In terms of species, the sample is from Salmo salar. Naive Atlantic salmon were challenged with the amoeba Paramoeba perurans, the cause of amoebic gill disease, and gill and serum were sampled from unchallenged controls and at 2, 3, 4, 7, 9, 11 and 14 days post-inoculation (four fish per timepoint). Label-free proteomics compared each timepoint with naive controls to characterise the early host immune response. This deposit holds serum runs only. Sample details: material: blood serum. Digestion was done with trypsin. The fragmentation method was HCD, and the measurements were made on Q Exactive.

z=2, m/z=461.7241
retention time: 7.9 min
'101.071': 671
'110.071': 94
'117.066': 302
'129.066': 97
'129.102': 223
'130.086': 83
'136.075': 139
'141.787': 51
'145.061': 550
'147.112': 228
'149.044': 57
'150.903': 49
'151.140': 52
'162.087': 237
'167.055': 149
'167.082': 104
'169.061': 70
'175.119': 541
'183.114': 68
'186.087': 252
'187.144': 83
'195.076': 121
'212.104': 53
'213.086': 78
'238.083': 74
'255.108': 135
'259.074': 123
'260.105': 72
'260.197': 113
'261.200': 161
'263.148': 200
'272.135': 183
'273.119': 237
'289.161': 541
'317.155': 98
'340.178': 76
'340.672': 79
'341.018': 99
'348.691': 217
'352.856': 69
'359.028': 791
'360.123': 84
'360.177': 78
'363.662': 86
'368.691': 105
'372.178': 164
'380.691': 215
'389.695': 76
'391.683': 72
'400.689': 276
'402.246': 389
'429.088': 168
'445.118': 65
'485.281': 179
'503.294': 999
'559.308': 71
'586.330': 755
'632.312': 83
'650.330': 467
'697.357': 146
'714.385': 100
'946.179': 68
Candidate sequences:
  SGQM[+15.9949]TLNR: 0.99
Molecular formula: C35H63N13O14S
Calculated mass: 921.4338 Da
Matched intensity: 55%
From protein: Complement C5 isoform X1 (c5, A0A1S3PRG9)
Observed mass: 921.434 Da
Order not fixed by the main ion series: S1-G2
Marked peaks:
- imm(Q), 101.07
- a2, 117.07
- b2, 145.06
- y1, 175.12
- GQ internal, 186.09
- b3-H2O, 255.11
- y2-NH3, 272.14
- b3, 273.12
- y2, 289.16
- y5-NH3++, 317.16
- y6-H2O++, 380.69
- y6++, 389.70
- y3, 402.25
- y4-H2O, 485.28
- y4, 503.29
- y5-CH4SO, 586.33
- y5-H2O, 632.31
- y5, 650.33
- y6-CH4SO, 714.39